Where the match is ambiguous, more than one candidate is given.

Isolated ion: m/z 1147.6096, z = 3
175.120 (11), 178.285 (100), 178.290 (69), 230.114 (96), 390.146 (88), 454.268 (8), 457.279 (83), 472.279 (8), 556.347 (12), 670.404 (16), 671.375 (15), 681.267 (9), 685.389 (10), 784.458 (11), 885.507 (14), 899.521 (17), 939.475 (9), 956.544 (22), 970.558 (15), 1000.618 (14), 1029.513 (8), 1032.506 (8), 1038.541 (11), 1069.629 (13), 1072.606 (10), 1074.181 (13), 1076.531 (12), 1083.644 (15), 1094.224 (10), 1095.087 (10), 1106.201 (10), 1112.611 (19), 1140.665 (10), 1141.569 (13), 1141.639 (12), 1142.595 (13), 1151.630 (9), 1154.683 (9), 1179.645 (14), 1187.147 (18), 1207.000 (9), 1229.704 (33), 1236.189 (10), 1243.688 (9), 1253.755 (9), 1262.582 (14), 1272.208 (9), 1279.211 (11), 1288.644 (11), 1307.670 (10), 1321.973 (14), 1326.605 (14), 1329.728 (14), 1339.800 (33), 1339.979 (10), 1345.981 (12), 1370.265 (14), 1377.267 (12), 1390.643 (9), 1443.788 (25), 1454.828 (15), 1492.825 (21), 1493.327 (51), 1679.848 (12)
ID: ALMM(ox)EPQVLLFDEPTAALDPEITAQIVSIIR (35%) / ALM(ox)MEPQVLLFDEPTAALDPEITAQIVSIIR (25%)
The site of the modification is ambiguous.
Neutral mass: 3439.807 Da
Peak annotations under the best match:
mz,ion
175.120,y1
1000.618,y9
1339.800,y12
670.404,y12++
1454.828,y13
784.458,y14++
1029.513,b9
1142.595,b10

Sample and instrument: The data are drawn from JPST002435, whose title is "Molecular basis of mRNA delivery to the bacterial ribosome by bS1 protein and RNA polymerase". The sample was prepared from Escherichia coli. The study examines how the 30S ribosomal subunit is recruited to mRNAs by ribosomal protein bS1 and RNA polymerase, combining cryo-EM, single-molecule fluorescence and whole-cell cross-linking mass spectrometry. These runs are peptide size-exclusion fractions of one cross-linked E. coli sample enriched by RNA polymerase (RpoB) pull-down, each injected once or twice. Conditions of this sample: fraction: peptide SEC fraction 5. Digestion: trypsin. Data were collected with HCD fragmentation on Orbitrap Fusion Lumos.